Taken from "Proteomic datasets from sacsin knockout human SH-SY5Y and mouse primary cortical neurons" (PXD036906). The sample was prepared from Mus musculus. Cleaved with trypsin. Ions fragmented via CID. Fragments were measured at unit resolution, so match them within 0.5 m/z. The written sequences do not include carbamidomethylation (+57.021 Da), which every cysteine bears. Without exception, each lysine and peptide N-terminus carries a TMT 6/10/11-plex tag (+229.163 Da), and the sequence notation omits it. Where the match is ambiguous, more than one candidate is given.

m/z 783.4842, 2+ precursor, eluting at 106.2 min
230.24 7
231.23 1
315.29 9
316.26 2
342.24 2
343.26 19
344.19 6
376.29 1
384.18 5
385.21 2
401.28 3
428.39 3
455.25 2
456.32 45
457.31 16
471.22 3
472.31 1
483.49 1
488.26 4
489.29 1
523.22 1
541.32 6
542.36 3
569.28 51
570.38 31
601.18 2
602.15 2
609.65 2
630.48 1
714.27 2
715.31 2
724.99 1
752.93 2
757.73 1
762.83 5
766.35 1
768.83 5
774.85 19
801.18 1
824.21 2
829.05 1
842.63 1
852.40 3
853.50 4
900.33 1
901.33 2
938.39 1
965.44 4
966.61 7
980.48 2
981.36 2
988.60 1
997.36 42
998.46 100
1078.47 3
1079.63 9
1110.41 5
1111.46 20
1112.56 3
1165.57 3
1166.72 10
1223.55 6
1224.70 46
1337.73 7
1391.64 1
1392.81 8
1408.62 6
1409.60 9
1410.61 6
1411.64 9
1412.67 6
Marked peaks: 401.28 (y3); 488.26 (y4); 601.18 (y5); 997.36 (y8); 1110.41 (y9); 1223.55 (y10); 343.26 (b1); 456.32 (b2); 569.28 (b3); 852.40 (b5); 965.44 (b6); 1078.47 (b7); 1165.57 (b8); 384.18 (y3-NH3); 471.22 (y4-NH3); 315.29 (a1); 428.39 (a2); 541.32 (a3); 385.21 (y3-NH3 isotope); 457.31 (b2 isotope); 489.29 (y4 isotope)
Leading candidate: ILIPWLLSPER [almost certain]
Molecular formula: C73[13C]4H125N16[15N]O17
Calculated mass: 1564.9544 Da
Mass error: -0.3 ppm
Bond coverage: 7 of 10
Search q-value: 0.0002
Source protein: Atlastin-1 (Atl1, Q8BH66)
Species: Mus musculus